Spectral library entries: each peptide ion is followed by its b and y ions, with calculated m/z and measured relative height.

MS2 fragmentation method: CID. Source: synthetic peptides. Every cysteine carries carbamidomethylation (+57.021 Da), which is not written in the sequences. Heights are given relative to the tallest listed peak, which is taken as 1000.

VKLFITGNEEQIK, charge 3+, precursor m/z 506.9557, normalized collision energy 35
- 147.113 20 [y1]
- 228.171 130 [b2]
- 260.197 70 [y2]
- 301.207 60 [b5++]
- 323.674 30 [y5++]
- 341.255 50 [b3]
- 351.731 90 [b6++]
- 380.695 240 [y6++]
- 388.255 80 [y3]
- 409.206 280 [y7++]
- 437.263 100 [b8++]
- 459.730 1000 [y8++]
- 488.323 260 [b4]
- 516.272 270 [y9++]
- 517.298 410 [y4]
- 566.306 30 [b10++]
- 589.806 170 [y10++]
- 601.407 480 [b5]
- 630.335 110 [b11++]
- 646.341 790 [y5]
- 686.877 220 [b12++]
- 702.455 250 [b6]
- 710.396 110 [y12++]
- 759.476 90 [b7]
- 760.384 230 [y6]
- 817.405 240 [y7]
- 873.519 30 [b8]
- 918.453 80 [y8]

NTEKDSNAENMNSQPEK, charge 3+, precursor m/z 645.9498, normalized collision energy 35
- 216.098 70 [b2]
- 276.155 30 [y2]
- 345.140 60 [b3]
- 373.208 920 [y3]
- 395.172 40 [b7++]
- 417.195 50 [y7++]
- 430.691 110 [b8++]
- 473.235 20 [b4]
- 474.216 280 [y8++]
- 495.212 280 [b9++]
- 501.267 140 [y4]
- 538.737 90 [y9++]
- 552.234 380 [b10++]
- 574.256 120 [y10++]
- 588.299 370 [y5]
- 617.754 510 [b11++]
- 631.278 90 [y11++]
- 675.294 150 [b6]
- 702.342 490 [y6]
- 718.291 160 [b13++]
- 782.321 1000 [b14++]
- 789.337 70 [b7]
- 796.354 50 [y14++]
- 830.847 30 [b15++]
- 833.382 200 [y7]
- 860.374 210 [b8]
- 895.368 330 [b16++]
- 911.400 20 [y16++]
- 947.425 330 [y8]
- 989.417 170 [b9]
- 1076.468 70 [y9]
- 1103.460 20 [b10]

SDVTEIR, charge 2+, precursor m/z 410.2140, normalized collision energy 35
- 175.119 160 [y1]
- 203.066 350 [b2]
- 288.203 170 [y2]
- 302.135 340 [b3]
- 309.184 330 [y5++]
- 403.182 80 [b4]
- 417.246 270 [y3]
- 518.293 1000 [y4]
- 532.225 60 [b5]
- 617.362 810 [y5]
- 645.309 40 [b6]
- 732.389 10 [y6]

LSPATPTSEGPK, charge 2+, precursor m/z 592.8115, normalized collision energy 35
- 369.213 10 [b4]
- 470.261 30 [b5]
- 492.753 1000 [y10++]
- 536.269 20 [y11++]
- 715.362 100 [y7]
- 816.410 40 [y8]
- 984.500 40 [y10]

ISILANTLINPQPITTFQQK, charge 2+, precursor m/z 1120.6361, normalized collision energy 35
- 403.230 20 [y3]
- 550.298 80 [y4]
- 651.346 70 [y5]
- 713.419 40 [b7]
- 752.394 290 [y6]
- 826.503 90 [b8]
- 865.478 20 [y7]
- 871.975 30 [y15++]
- 939.587 110 [b9]
- 962.531 380 [y8]
- 964.036 240 [y17++]
- 1020.578 20 [y18++]
- 1053.630 450 [b10]
- 1090.589 70 [y9]
- 1150.683 20 [b11]
- 1187.642 990 [y10]
- 1278.742 180 [b12]
- 1301.685 1000 [y11]
- 1375.794 20 [b13]
- 1414.769 300 [y12]
- 1488.878 130 [b14]
- 1527.853 70 [y13]
- 1589.926 60 [b15]
- 1628.901 20 [y14]
- 1690.974 50 [b16]
- 1742.944 40 [y15]
- 1838.042 40 [b17]

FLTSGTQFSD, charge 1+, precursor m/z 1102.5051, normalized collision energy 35
- 368.145 16 [y3]
- 496.204 177 [y4]
- 506.261 16 [b5]
- 597.251 113 [y5]
- 607.309 113 [b6]
- 654.273 210 [y6]
- 735.367 436 [b7]
- 741.305 516 [y7]
- 842.353 1000 [y8]
- 882.436 823 [b8]
- 955.437 48 [y9]
- 969.468 564 [b9]

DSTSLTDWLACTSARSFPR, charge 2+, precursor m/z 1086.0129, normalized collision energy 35
- 419.240 20 [y3]
- 506.272 20 [y4]
- 633.325 10 [y11++]
- 726.364 1000 [y12++]
- 783.878 30 [y13++]
- 820.442 20 [y7]
- 833.380 10 [b15++]
- 834.402 10 [y14++]
- 890.944 20 [y15++]
- 906.384 20 [b8]
- 921.490 20 [y8]
- 934.460 40 [y16++]
- 950.431 30 [b17++]
- 984.983 40 [y17++]
- 998.957 20 [b18++]
- 1019.468 90 [b9]
- 1028.500 860 [y18++]
- 1152.558 20 [y10]
- 1250.536 10 [b11]
- 1665.754 20 [b15]
- 1899.854 20 [b17]
- 1996.907 10 [b18]

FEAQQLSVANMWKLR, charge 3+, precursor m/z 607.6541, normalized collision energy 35
- 277.118 120 [b2]
- 348.155 20 [b3]
- 459.753 10 [y7++]
- 476.214 20 [b4]
- 509.287 10 [y8++]
- 552.803 60 [y9++]
- 673.374 120 [y11++]
- 737.403 120 [y12++]
- 772.922 1000 [y13++]
- 837.443 80 [y14++]
- 918.498 10 [y7]

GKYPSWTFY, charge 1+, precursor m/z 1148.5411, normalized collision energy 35
- 533.272 40 [b5]
- 616.277 50 [y4]
- 703.309 20 [y5]
- 719.351 320 [b6]
- 800.361 1000 [y6]
- 820.399 290 [b7]
- 963.425 670 [y7]
- 967.467 680 [b8]
- 1091.520 20 [y8]

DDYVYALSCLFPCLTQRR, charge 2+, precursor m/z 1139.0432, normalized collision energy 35
- 727.293 10 [b6]
- 811.419 20 [y13++]
- 840.377 20 [b7]
- 892.950 20 [y14++]
- 930.494 20 [y7]
- 942.485 20 [y15++]
- 1024.016 1000 [y16++]
- 1077.562 20 [y8]
- 1081.530 540 [y17++]
- 1604.676 30 [b13]

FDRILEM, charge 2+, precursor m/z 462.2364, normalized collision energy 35
- 150.058 882 [y1]
- 279.101 177 [y2]
- 331.189 118 [y5++]
- 387.711 1000 [b6++]
- 392.185 118 [y3]
- 419.204 177 [b3]
- 532.288 118 [b4]
- 645.372 529 [b5]
- 661.370 118 [y5]
- 774.414 765 [b6]
- 776.397 59 [y6]

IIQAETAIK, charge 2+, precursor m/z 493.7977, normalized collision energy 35
- 147.113 40 [y1]
- 216.644 30 [y4++]
- 227.175 250 [b2]
- 260.197 30 [y2]
- 331.234 30 [y3]
- 355.234 140 [b3]
- 380.714 250 [y7++]
- 426.271 30 [b4]
- 432.282 40 [y4]
- 437.256 70 [y8++]
- 555.314 20 [b5]
- 561.324 60 [y5]
- 632.361 270 [y6]
- 656.361 20 [b6]
- 727.398 40 [b7]
- 760.420 1000 [y7]
- 840.483 110 [b8]
- 873.504 30 [y8]

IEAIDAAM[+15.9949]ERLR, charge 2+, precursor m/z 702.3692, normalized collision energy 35
- 243.134 73 [b2]
- 288.203 62 [y2]
- 314.171 94 [b3]
- 427.255 62 [b4]
- 431.732 1000 [y7++]
- 444.304 188 [y3]
- 489.245 31 [y8++]
- 542.282 125 [b5]
- 545.787 21 [y9++]
- 558.771 21 [b10++]
- 573.347 52 [y4]
- 581.306 677 [y10++]
- 613.319 146 [b6]
- 615.313 21 [b11++]
- 645.827 94 [y11++]
- 684.356 312 [b7]
- 791.419 21 [y6]
- 831.392 31 [b8]
- 862.456 115 [y7]
- 960.434 177 [b9]
- 977.483 31 [y8]
- 1090.567 10 [y9]
- 1116.535 31 [b10]
- 1229.620 94 [b11]

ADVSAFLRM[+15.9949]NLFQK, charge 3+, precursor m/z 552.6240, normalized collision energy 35
- 187.071 60 [b2]
- 286.140 60 [b3]
- 373.172 30 [b4]
- 422.240 40 [y3]
- 430.735 20 [b8++]
- 444.209 40 [b5]
- 476.755 50 [y7++]
- 504.253 30 [b9++]
- 533.297 150 [y8++]
- 535.324 80 [y4]
- 591.277 20 [b6]
- 606.832 280 [y9++]
- 617.816 30 [b11++]
- 642.350 400 [y10++]
- 649.367 10 [y5]
- 685.866 1000 [y11++]
- 691.350 20 [b12++]
- 704.361 20 [b7]
- 735.400 880 [y12++]
- 755.380 50 [b13++]
- 792.914 100 [y13++]
- 796.402 20 [y6]